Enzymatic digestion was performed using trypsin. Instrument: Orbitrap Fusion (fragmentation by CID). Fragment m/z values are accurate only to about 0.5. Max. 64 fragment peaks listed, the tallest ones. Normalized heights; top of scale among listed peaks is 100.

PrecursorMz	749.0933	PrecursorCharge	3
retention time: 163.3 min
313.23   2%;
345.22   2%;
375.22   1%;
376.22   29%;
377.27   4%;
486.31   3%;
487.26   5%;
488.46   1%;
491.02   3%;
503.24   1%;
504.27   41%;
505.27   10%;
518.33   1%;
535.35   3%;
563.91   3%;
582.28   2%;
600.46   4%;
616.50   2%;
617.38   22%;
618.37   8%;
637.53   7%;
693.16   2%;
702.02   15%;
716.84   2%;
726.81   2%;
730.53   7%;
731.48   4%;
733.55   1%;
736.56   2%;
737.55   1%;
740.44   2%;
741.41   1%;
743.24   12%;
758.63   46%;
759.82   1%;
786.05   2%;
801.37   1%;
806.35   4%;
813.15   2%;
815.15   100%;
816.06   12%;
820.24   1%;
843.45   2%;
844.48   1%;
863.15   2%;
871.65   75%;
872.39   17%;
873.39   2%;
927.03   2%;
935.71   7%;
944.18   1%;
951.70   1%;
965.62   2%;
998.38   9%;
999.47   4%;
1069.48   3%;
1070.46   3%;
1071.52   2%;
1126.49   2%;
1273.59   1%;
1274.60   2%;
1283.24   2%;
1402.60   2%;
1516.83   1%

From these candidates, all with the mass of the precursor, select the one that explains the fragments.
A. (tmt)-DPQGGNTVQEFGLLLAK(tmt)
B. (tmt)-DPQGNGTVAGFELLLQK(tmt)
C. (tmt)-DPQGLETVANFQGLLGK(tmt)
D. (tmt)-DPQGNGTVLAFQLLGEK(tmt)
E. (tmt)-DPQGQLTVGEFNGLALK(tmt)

It is B, (tmt)-DPQGNGTVAGFELLLQK(tmt). Count the b and y ions that match: 6 for A, 13 for B, 6 for C, 5 for D and 4 for E.

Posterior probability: 99%
Ions assigned:
376.22: y1
504.27: y2
617.38: y3
730.53: y4
843.45: y5
345.22: b1
998.38: b8
1069.48: b9
535.35: b9 2+
1126.49: b10
563.91: b10 2+
1273.59: b11
637.53: b11 2+
1402.60: b12
702.02: b12 2+
758.63: b13 2+
815.15: b14 2+
871.65: b15 2+
935.71: b16 2+
486.31: y2-H2O
743.24: p-H2O 3+
377.27: y1 iso1
505.27: y2 iso1
618.37: y3 iso1
731.48: y4 iso1
844.48: y5 iso1
999.47: b8 iso1
1070.46: b9 iso1